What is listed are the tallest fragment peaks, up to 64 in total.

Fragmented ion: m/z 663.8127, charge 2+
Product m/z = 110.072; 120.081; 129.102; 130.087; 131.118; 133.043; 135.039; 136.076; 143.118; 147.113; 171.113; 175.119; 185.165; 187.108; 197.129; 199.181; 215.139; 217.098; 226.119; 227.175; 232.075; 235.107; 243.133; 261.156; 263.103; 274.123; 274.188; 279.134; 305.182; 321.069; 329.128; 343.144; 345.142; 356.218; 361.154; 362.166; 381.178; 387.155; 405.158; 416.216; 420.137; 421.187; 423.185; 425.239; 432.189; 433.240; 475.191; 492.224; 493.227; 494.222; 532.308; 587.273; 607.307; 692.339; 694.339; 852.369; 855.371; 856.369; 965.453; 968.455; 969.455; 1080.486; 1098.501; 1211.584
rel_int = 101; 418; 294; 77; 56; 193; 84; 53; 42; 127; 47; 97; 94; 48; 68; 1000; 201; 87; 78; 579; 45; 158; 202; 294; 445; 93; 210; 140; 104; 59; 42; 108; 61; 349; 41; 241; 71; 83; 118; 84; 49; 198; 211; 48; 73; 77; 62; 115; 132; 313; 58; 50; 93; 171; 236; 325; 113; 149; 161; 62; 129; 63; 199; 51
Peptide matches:
#1 FDVLC[+57.0215]C[+57.0215]VQGTK, probability 0.99
Modified residues: carbamidomethylation on C5 and carbamidomethylation on C6
Calculated monoisotopic mass: 1325.6108 Da
Share of listed intensity explained: 28%
Backbone bonds with an ion: 8 of 10
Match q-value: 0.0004
Precursor neutral mass: 1325.611 Da
Stretches of unproven order: F1-D2, G9-T10
Peak labels: 120.081 = immonium F, 129.102 = y1-H2O, 130.087 = y1-NH3, 133.043 = immonium C(cam), 147.113 = y1, 235.107 = a2, 263.103 = b2, 305.182 = y3, 416.216 = y4-NH3, 420.137 = internal C[+57.0215]C[+57.0215]V, 433.240 = y4, 532.308 = y5, 692.339 = y6, 852.369 = y7, 965.453 = y8

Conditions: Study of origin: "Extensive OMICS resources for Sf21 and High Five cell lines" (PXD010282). Species in the dataset: Spodoptera frugiperda and Trichoplusia ni. Conditions of this sample: strain: Sf21; material: cells; extract: tryptic peptides, high pH reversed-phase prefractionated; method: MaxQuant Andromeda peak list, HCD FTMS. The digest was prepared with trypsin. Processing: isotope clusters collapsed and converted to charge 1; other peaks left as measured.